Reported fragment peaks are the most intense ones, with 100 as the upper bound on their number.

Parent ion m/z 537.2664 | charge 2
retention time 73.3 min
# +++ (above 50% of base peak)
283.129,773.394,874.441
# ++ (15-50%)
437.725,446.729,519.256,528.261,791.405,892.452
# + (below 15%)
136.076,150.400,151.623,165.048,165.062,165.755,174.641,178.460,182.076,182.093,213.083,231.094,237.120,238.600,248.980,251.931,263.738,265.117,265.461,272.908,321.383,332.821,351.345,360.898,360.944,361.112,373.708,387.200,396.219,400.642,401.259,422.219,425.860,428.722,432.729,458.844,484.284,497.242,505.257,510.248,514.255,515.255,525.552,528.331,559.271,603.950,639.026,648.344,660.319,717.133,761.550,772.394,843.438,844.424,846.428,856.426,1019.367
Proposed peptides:
1) ETAGRYITY | almost certain, 99%
Calculated mass: 1072.5189 Da
Precursor error: -0.6 ppm
Backbone bonds with an ion: 6 of 8
Organism: Homo sapiens
Measured neutral mass: 1072.518 Da
Interpreted peaks: 136.076 Y immonium, 213.083 b2-H2O, 231.094 b2, 265.117 y2-H2O, 283.129 y2, 387.200 b7-H2O++, 396.219 y3, 422.219 y7++, 437.725 b8-H2O++, 446.729 b8++, 497.242 b5-H2O, 515.255 b5, 528.261 precursor-H2O++, 559.271 y4, 660.319 b6-H2O, 772.394 y6, 773.394 b7-H2O, 791.405 b7, 843.438 y7, 874.441 b8-H2O, 892.452 b8

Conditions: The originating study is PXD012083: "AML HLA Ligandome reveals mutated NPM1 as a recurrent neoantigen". Sample organism: Homo sapiens. Experimental condition: material: peripheral blood mononuclear cells; clinical group: acute myeloid leukemia; extract: HLA-bound peptides (immunoprecipitation). No protease step here; the peptides were measured undigested. MS2 fragmentation method: CID.